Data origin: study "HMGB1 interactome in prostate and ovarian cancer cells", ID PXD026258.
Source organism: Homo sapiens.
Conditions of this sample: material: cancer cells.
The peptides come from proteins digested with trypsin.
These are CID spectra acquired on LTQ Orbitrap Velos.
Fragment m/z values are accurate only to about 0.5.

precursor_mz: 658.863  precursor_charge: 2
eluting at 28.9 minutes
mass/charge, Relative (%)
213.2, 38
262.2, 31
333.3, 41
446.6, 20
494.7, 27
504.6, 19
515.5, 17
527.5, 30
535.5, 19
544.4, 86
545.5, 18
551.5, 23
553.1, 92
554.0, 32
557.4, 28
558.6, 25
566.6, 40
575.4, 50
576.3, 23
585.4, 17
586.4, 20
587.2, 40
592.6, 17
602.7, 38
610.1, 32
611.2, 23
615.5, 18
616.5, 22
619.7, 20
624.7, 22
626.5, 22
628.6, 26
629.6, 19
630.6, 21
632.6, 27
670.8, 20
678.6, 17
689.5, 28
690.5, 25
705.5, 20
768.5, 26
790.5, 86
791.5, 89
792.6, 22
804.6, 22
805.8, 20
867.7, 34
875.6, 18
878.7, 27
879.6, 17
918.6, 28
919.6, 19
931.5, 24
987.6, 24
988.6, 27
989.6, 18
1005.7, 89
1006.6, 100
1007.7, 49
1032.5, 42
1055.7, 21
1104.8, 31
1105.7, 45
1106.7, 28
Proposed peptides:
  VLVSQTNELASR (confident, 99%)
PTMs: none; Elemental formula: C55H97N17O20; Calculated mass: 1315.7096 Da; Intensity explained: 32%; Bond coverage: 8 of 11; From protein: Transcription factor 20 (TCF20, Q9UGU0); Position in protein: 790-801; Residues whose order the peaks leave open: V1-L2, E8-L9, S11-R12
Assigned peaks:
b2 213.2
y2 262.2
y3 333.3
b5 527.5
y10++ 553.1
y5-H2O 557.4
y5 575.4
y5 isotope 576.3
b6 628.6
y6 689.5
y7 790.5
y8 918.6
y8 isotope 919.6
y9 1005.7
b10 1055.7
y10 1104.8